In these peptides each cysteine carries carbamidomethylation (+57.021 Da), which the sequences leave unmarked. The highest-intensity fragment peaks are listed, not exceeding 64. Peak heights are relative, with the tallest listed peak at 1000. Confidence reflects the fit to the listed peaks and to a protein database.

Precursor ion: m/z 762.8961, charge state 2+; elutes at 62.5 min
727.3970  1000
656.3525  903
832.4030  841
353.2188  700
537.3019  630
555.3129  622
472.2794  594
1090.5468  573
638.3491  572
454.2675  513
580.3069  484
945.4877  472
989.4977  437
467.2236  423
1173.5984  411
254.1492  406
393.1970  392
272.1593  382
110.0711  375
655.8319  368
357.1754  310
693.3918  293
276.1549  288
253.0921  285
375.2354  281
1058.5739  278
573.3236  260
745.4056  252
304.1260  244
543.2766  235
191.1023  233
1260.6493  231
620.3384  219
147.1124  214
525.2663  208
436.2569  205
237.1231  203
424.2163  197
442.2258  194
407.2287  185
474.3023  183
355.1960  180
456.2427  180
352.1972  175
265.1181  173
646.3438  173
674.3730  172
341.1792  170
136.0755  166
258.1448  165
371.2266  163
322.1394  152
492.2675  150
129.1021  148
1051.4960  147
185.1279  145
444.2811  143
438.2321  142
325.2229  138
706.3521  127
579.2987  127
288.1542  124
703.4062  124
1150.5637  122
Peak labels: y_1 +K = 147.11; y_2 +E = 276.15; y_6 = 646.34; y_8 +GE = 832.40; y_9 +I = 945.49; y_10 +L = 1058.57; y_11 +D = 1173.60; y_12++ +H = 655.83; y_13++ +T = 706.35; b_3 +ITH = 352.20; b_4 +D = 467.22; b_5 +L = 580.31; b_6 +I = 693.39; b_10 = 1051.50; b_11 +V = 1150.56; y_1-H2O = 129.10; y_2-H2O = 258.14; IGEG internal = 357.18; H immonium = 110.07
Peptide candidates:
* ITHDLIGEGDVVEK: near certain
PTMs: none
Precursor error: -3.6 ppm
Matched intensity: 30%
Backbone bonds with an ion: 11 of 13
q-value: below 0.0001

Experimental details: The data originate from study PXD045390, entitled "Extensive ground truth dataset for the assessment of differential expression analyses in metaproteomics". FASP (pure cultures, matrix 1) or S-Trap (matrices 2, 3) lysis and tryptic digestion, C18 desalting; peptides mixed at defined ratios; 1 µg on 75 cm C18 nanoLC, 140 min gradient, Orbitrap Exploris 480 DDA top15. Cleavage enzyme: trypsin. Instrument: Orbitrap Exploris 480; fragmentation: HCD.